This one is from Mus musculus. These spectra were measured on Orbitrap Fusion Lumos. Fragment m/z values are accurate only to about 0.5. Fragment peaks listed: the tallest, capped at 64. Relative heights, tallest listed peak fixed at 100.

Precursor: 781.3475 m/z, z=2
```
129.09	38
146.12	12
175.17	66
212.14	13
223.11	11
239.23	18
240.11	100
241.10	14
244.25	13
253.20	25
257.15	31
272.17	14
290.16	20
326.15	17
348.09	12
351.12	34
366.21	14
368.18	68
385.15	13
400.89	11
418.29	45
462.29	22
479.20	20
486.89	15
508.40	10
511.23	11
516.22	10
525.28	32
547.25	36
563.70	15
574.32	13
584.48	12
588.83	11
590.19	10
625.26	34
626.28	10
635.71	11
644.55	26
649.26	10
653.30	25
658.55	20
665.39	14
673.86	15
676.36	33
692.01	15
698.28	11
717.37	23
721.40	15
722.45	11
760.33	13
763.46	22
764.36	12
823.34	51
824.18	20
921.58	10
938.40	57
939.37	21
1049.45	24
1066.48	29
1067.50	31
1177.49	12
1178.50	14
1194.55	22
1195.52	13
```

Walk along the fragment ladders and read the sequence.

The neutral mass is 1560.680 Da for the 2+ precursor at m/z 781.3475.

Stepping through the y ions from the C-terminus, beginning from water plus a proton (19.018):
y1 175.17: +156.15 = R
y2 290.16: +114.99 = D
y3 418.29: +128.13 = K/Q
y4 547.25: +128.96 = E
y5 676.36: +129.11 = E
y6 823.34: +146.98 = F
y7 938.40: +115.06 = D
y8 1066.48: +128.08 = K/Q
y9 1194.55: +128.07 = K/Q
Whole peptide (MH+) minus the last y ion: 367.14 = a stretch of undetermined residues

b-ion series, N-terminus onward, starting at 1.007 (a proton):
b? 240.11: +239.10 = a stretch of undetermined residues
b? 368.18: +128.07 = K/Q

Result: [239.10 Da](K/Q)(K/Q)(K/Q)DFEE(K/Q)DR, incomplete where a mass is shown.

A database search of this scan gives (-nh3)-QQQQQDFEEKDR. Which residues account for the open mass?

- (-nh3)-QQ: calculated 239.091, observed 239.10
Whole peptide: calculated 1560.680 Da, measured 1560.680.

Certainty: very strong, 99%
What each peak is: 175.17 -> y(1); 212.14 -> a(2); 223.11 -> b(2)-NH3; 240.11 -> b(2); 272.17 -> y(2)-H2O; 290.16 -> y(2); 351.12 -> b(3)-NH3; 368.18 -> b(3); 418.29 -> y(3); 479.20 -> b(4)-NH3; 547.25 -> y(4); 676.36 -> y(5); 823.34 -> y(6); 824.18 -> y(6) M+1; 938.40 -> y(7); 939.37 -> y(7) M+1; 1049.45 -> y(8)-NH3; 1066.48 -> y(8); 1177.49 -> y(9)-NH3; 1194.55 -> y(9); 1195.52 -> y(9) M+1